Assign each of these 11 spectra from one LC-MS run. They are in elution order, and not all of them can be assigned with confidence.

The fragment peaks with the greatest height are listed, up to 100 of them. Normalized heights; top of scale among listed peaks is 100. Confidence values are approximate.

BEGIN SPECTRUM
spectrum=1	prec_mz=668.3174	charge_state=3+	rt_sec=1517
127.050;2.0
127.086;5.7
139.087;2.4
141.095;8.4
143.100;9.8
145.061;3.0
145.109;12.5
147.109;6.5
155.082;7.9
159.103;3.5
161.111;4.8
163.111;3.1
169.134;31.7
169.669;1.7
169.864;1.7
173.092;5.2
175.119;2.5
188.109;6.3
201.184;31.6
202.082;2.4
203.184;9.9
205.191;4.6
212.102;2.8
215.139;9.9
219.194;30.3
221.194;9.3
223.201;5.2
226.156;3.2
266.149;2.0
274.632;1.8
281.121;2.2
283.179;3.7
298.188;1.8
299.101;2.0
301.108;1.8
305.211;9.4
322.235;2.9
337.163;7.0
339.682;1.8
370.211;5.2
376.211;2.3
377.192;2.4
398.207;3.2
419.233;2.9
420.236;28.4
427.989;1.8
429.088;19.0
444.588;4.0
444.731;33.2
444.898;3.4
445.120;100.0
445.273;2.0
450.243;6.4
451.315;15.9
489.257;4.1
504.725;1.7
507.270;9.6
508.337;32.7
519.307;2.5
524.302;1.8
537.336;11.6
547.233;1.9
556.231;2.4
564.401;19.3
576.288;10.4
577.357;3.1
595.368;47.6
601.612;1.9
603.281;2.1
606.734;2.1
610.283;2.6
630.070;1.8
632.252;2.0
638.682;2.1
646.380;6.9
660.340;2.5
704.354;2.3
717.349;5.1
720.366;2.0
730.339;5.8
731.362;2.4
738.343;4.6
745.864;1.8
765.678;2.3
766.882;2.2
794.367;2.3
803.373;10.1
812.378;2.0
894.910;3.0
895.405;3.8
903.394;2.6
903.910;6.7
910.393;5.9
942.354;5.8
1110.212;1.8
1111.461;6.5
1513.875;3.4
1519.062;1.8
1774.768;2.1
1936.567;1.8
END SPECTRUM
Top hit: not identified

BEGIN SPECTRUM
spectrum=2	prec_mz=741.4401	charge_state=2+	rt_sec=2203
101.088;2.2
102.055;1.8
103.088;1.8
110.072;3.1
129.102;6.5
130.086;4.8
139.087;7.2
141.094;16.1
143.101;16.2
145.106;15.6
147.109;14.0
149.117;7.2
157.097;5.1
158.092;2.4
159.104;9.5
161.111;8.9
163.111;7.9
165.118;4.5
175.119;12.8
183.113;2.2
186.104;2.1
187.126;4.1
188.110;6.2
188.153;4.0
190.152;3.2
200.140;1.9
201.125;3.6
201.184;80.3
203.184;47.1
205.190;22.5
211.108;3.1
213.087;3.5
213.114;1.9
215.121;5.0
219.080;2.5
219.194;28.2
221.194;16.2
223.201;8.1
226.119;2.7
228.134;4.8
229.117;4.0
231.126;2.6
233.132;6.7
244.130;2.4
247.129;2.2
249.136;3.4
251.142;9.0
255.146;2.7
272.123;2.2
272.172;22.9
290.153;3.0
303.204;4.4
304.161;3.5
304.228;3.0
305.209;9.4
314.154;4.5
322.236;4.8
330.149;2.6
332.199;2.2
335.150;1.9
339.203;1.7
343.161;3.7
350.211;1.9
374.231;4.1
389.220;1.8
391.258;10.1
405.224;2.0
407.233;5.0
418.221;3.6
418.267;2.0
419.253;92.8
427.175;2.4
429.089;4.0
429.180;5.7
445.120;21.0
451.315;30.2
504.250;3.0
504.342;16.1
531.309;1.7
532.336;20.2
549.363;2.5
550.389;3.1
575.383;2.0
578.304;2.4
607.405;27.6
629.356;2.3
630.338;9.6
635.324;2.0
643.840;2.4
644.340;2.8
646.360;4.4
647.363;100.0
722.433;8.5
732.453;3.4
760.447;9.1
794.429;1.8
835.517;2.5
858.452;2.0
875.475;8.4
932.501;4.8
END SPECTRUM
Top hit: none found

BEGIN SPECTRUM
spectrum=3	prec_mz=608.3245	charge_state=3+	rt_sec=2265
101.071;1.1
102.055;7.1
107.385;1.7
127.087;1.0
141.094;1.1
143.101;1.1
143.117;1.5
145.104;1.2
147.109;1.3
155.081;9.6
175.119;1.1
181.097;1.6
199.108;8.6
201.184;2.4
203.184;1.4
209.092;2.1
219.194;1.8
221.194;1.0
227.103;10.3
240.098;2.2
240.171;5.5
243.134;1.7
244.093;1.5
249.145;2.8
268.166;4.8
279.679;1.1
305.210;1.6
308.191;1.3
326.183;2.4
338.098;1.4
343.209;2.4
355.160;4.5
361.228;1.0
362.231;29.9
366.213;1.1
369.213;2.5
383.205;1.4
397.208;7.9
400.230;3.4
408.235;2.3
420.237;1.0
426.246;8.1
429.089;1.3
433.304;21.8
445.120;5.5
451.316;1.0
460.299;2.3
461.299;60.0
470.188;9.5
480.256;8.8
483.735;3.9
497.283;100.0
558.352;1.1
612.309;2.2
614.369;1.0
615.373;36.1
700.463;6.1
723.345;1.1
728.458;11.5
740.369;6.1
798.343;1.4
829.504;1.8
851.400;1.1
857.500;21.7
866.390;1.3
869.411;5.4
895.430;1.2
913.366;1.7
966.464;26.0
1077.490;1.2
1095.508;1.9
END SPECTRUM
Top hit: [iTRAQ8plex]-GVPGIEPEQDPGPRA
Probability correct: 99%
Labelled peaks: 497.283 = y5; 461.299 = b2; 615.373 = b4; 362.231 = b1; 966.464 = y9; 433.304 = a2; 857.500 = b6; 728.458 = b5; 227.103 = int. EP; 155.081 = int. PG; 470.188 = int. PEQD; 480.256 = y5-NH3; 199.108 = int. EP-CO; 397.208 = int. PGIE; 102.055 = imm. E; 700.463 = a5; 740.369 = y7; 869.411 = y8; 268.166 = int. PGI; 355.160 = int. PEQ; 483.735 = y9^2+; 400.230 = y4; 249.145 = y5^2+; 326.183 = y3-NH3; 343.209 = y3; 408.235 = int. PGPR; 612.309 = y6; 209.092 = int. EP-H2O; 1095.508 = y10; 829.504 = a6; 243.134 = int. IE; 305.210 = whole tag; 244.093 = int. QD; 383.205 = y4-NH3; 1077.490 = y10-H2O; 558.352 = b3; 723.345 = y7-NH3; 101.071 = imm. Q; 851.400 = y8-H2O; 127.087 = int. PG-CO

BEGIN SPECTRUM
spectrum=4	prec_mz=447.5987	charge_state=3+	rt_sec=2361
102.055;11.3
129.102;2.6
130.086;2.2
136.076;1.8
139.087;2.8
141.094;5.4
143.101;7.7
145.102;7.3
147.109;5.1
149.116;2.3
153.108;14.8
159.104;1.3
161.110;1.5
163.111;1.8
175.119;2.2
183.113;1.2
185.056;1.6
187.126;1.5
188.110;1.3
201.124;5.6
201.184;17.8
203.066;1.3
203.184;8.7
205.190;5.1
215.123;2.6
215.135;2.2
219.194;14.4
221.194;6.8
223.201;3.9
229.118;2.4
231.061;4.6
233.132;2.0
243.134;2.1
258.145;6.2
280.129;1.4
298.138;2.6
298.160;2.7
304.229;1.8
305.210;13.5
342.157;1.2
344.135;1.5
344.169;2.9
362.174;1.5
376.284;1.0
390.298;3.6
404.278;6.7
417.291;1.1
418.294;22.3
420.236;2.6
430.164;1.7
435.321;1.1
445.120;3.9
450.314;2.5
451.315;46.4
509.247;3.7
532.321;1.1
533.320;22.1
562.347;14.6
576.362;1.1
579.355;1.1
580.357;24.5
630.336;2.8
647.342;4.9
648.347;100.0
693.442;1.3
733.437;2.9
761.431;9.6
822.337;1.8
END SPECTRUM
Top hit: [iTRAQ8plex]-GGGGGGSRK[iTRAQ8plex]
Probability correct: 70%
Labelled peaks: 451.315 = y1; 305.210 = whole tag; 647.342 = b6; 733.437 = y4-H2O

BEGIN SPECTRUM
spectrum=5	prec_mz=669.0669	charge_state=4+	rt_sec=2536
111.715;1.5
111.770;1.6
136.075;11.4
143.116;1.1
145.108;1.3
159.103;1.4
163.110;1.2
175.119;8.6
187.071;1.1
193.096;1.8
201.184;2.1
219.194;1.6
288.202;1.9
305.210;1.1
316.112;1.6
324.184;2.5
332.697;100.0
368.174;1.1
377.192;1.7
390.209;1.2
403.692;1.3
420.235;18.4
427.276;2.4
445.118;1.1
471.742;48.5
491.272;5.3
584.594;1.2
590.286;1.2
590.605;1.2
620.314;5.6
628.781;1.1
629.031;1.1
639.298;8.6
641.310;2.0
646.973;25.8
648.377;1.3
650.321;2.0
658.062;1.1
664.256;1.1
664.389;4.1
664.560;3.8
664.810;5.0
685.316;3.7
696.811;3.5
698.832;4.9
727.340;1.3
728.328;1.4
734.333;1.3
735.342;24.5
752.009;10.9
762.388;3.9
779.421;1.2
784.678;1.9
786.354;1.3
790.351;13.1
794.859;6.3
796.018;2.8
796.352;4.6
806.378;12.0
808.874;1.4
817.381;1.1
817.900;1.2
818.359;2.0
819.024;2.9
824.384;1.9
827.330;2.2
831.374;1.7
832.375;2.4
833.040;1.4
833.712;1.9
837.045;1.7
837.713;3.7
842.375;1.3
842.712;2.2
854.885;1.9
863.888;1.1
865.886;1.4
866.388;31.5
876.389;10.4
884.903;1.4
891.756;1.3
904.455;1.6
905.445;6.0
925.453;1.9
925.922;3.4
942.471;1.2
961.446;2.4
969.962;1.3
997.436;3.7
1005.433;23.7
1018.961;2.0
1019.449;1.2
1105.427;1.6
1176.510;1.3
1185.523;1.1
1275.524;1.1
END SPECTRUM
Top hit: [iTRAQ8plex]-DAEDAVYGRDGYDYDGYRLR
Probability correct: 99%
Labelled peaks: 332.697 = y5^2+; 471.742 = y7^2+; 866.388 = b13^2+; 646.973 = y16^3+; 735.342 = b4; 1005.433 = b15^2+; 420.235 = b1; 806.378 = b5; 136.075 = imm. Y; 752.009 = y19^3+; 876.389 = y14-NH3^2+; 175.119 = y1; 639.298 = y10^2+; 794.859 = y13-NH3^2+; 905.445 = b6; 620.314 = b3; 491.272 = b2; 664.810 = p-NH3^4+; 698.832 = b10^2+; 796.352 = b18^3+ 13C; 664.389 = y5; 762.388 = y6-NH3; 664.560 = p-H2O^4+; 685.316 = y17^3+; 696.811 = y11^2+; 925.922 = y15-NH3^2+; 796.018 = b18^3+; 324.184 = y5-NH3^2+; 427.276 = y3-NH3; 961.446 = y16-NH3^2+; 641.310 = b9^2+; 1018.961 = y17-NH3^2+; 288.202 = y2; 925.453 = y7-NH3; 833.712 = b19^3+; 377.192 = int. YGR; 316.112 = int. AED; 728.328 = y18^3+; 808.874 = b12^2+; 884.903 = y14^2+; 969.962 = y16^2+; 891.756 = p^3+; 727.340 = b11^2+; 779.421 = y6; 390.209 = y6^2+; 1019.449 = y17-NH3^2+ 13C; 942.471 = y7; 305.210 = whole tag; 187.071 = int. DA

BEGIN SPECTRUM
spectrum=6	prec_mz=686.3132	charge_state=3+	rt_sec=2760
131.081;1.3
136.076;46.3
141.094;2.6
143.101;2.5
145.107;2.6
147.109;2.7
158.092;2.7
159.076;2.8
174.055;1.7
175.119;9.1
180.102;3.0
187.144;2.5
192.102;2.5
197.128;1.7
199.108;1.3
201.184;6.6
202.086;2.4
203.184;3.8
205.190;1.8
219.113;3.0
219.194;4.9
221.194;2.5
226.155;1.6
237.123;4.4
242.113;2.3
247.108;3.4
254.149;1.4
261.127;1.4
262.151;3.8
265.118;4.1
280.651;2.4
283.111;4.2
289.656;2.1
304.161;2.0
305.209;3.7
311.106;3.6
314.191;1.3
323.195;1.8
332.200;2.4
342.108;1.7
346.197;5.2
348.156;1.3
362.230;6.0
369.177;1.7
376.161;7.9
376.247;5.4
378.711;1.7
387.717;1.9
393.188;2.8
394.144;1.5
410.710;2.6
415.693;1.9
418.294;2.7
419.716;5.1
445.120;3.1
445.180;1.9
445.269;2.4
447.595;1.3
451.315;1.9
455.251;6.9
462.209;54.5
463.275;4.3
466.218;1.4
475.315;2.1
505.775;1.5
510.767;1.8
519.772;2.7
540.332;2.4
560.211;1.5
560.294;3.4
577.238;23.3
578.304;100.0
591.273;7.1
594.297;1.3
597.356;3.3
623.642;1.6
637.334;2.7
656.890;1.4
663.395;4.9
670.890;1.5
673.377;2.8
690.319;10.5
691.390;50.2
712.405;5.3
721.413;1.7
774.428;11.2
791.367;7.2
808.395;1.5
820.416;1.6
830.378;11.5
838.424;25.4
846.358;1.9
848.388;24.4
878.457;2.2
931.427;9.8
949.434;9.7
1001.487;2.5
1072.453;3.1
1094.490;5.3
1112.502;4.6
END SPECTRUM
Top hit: none found

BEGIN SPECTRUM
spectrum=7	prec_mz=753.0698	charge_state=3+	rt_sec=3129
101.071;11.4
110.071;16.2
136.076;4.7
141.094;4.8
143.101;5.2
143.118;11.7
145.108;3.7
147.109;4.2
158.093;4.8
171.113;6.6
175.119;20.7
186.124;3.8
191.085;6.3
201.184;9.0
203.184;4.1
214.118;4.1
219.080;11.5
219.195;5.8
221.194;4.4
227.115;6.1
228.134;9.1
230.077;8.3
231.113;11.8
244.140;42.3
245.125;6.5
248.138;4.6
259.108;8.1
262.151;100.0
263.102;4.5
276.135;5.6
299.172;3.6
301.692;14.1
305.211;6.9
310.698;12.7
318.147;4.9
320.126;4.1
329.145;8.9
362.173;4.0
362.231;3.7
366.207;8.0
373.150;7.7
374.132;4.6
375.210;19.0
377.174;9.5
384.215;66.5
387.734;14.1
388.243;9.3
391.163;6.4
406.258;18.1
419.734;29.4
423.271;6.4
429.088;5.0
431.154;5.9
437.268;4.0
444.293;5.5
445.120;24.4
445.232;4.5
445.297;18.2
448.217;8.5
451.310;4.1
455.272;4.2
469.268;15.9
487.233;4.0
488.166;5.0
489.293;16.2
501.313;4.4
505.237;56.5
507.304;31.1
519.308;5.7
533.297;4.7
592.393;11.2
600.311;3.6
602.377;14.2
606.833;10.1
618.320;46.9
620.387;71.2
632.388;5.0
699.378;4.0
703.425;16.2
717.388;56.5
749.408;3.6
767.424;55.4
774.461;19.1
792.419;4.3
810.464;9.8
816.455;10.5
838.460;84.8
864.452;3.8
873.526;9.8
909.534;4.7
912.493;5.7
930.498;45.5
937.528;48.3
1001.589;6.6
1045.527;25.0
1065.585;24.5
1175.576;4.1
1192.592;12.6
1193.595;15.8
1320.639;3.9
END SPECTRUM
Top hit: no confident match
Seems to contain ions of: [iTRAQ8plex]-DVIC[Carbamidomethyl]FHAEDFTDVVQR [z=3] - 175.119 = y1; 501.313 = y4; 519.308 = b2; 632.388 = b3; 717.388 = y6; 792.419 = b4; 864.452 = y7

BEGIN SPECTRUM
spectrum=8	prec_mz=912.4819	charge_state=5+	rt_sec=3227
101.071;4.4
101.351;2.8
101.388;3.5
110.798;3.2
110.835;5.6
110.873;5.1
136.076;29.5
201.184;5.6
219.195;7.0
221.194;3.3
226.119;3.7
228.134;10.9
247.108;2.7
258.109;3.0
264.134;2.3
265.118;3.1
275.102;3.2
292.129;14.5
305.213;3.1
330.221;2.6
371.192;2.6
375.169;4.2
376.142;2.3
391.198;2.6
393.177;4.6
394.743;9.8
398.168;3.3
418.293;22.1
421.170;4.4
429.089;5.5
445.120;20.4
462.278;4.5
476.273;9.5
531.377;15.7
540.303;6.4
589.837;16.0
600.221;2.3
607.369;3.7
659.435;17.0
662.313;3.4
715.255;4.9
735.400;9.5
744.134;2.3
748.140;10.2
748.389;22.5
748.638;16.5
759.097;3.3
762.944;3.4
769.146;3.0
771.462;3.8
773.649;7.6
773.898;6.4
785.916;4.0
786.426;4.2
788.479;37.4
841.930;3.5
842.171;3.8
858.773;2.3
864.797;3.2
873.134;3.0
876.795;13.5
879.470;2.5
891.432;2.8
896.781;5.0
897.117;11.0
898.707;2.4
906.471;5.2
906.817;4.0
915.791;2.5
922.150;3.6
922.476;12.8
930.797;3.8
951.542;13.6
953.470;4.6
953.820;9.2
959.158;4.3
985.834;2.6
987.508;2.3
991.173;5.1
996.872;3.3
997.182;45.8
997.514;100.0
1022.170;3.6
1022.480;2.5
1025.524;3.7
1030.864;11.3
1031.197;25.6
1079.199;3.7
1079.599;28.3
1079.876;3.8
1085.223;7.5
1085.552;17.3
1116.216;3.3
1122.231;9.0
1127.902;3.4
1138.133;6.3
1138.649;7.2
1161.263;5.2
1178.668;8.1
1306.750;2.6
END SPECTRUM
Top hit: [iTRAQ8plex]-ILQEYQVQYTPQGDSDDGK[iTRAQ8plex]ENQTVHK[iTRAQ8plex]NLDGLL
Probability correct: 90%
Labelled peaks: 788.479 = b4; 136.076 = imm. Y; 1079.599 = b6; 418.293 = b1; 659.435 = b3; 531.377 = b2; 951.542 = b5; 1178.668 = b7; 393.177 = int. QYT; 421.170 = int. QEY; 101.071 = imm. Q; 375.169 = int. QYT-H2O; 771.462 = y11^2+; 607.369 = y8^2+; 762.944 = y11-NH3^2+; 996.872 = y22^3+; 398.168 = int. PQGD; 305.213 = whole tag; 1306.750 = b8; 391.198 = int. YQV; 371.192 = int. LQE; 600.221 = int. PQGDSD

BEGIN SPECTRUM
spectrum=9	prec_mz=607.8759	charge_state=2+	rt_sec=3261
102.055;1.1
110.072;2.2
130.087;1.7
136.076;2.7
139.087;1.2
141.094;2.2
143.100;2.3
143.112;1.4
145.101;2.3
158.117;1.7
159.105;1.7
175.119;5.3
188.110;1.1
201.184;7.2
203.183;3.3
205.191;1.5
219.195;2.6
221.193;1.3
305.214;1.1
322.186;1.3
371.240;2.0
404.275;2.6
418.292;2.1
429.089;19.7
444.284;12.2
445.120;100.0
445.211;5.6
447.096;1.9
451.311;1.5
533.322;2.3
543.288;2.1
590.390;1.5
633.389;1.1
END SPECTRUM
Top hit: no confident match

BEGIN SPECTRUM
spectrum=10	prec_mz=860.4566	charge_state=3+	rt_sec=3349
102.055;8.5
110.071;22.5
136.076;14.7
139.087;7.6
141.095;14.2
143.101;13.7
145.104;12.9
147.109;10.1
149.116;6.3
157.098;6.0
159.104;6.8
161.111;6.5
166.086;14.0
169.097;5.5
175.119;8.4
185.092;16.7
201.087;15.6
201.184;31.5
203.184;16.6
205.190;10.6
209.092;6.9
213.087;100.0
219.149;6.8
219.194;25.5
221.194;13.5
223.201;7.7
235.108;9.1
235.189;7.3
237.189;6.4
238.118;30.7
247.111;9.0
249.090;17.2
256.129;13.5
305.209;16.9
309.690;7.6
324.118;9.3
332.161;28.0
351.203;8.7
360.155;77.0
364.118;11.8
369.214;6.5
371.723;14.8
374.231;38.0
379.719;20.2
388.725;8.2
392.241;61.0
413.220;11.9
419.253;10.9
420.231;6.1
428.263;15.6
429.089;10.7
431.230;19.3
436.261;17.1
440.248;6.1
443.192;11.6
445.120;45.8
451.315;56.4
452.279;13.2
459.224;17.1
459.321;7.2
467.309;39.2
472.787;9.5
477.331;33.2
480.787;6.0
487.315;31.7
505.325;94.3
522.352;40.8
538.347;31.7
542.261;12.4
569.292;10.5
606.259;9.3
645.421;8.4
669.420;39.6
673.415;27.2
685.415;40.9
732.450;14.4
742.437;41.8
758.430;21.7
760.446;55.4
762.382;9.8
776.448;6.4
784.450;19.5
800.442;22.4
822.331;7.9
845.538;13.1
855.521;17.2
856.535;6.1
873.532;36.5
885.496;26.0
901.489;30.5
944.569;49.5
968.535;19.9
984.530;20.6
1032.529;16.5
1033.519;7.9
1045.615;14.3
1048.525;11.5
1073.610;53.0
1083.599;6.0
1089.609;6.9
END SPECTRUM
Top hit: unidentified

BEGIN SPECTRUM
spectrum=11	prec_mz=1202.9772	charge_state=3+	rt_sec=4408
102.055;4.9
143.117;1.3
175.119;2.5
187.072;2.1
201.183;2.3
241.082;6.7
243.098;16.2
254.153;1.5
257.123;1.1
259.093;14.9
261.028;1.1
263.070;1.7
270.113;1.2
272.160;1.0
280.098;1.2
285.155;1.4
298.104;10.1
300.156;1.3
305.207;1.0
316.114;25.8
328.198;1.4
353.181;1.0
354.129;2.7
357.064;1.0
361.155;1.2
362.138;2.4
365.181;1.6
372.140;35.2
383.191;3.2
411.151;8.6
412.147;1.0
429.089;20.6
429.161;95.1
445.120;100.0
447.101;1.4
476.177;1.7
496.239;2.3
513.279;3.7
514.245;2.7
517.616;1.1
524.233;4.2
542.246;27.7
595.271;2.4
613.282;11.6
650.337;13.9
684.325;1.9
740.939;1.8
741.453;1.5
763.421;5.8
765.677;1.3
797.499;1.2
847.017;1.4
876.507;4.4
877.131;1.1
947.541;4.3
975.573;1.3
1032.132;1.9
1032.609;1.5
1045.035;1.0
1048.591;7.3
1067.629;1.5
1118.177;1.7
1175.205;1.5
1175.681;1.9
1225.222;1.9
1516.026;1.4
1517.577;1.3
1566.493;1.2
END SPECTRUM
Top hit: [Acetyl]-AEEGIAAGGVMDINTALQEVPK[iTRAQ8plex]TALIHDGLAR
Probability correct: 60%
Labelled peaks: 429.161 = b4; 372.140 = b3; 542.246 = b5; 316.114 = int. EEG; 243.098 = b2; 259.093 = int. EE; 650.337 = y6-H2O; 613.282 = b6; 298.104 = int. EEG-H2O; 411.151 = b4-H2O; 1048.591 = y10-H2O; 241.082 = int. EE-H2O; 763.421 = y7-H2O; 102.055 = imm. E; 876.507 = y8-H2O; 947.541 = y9-H2O; 524.233 = b5-H2O; 513.279 = y5-H2O; 514.245 = a5; 354.129 = b3-H2O; 175.119 = y1; 595.271 = b6-H2O; 187.072 = int. EG; 684.325 = b7; 285.155 = int. AGGV; 300.156 = int. EGI; 257.123 = int. AAGG; 412.147 = b4-H2O 13C

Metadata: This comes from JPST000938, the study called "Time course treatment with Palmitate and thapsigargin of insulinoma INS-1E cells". Taxon: Rattus rattus. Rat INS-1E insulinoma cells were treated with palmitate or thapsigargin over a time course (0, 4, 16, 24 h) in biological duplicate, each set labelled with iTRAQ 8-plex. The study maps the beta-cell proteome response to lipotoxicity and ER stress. Sample conditions: material: INS-1E insulinoma cells; strain: INS-1E. Proteolysis: trypsin. Tandem mass spectra were obtained on LTQ Orbitrap Velos by means of HCD fragmentation.